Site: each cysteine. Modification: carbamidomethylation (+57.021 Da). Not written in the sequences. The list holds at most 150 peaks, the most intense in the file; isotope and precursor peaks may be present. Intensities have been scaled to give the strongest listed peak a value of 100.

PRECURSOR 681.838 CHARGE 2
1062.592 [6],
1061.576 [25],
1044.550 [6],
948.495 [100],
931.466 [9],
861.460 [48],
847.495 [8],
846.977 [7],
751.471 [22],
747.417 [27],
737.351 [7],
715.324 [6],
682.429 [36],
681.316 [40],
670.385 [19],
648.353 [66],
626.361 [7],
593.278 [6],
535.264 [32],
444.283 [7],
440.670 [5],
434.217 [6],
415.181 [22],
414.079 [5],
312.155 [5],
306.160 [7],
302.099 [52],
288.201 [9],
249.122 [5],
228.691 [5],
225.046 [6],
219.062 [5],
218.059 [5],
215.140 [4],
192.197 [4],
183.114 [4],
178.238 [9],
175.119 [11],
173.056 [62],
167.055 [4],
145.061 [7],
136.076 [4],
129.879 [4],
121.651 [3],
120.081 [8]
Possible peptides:
1. [Carbamyl]-EELSNVLTQMR 90%
Theoretical neutral mass: 1361.6609 Da; Share of listed intensity explained: 66%; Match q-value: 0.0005; Order not shown by the fragments: none
What each peak is:
  145.061 a1
  173.056 b1
  175.119 y1
  215.140 LT internal
  302.099 b2
  306.160 y2
  415.181 b3
  434.217 y3
  535.264 y4
  648.353 y5
  715.324 b6
  747.417 y6
  861.460 y7
  931.466 y8-NH3
  948.495 y8
  1044.550 y9-NH3
  1061.576 y9

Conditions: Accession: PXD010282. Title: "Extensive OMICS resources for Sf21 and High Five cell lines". Species in the dataset: Spodoptera frugiperda and Trichoplusia ni. Conditions of this sample: strain: High Five; material: cells; extract: tryptic peptides, high pH reversed-phase prefractionated; method: MaxQuant Andromeda peak list, HCD FTMS. The protease used was trypsin. Note that fragments of known charge are reported as if singly charged.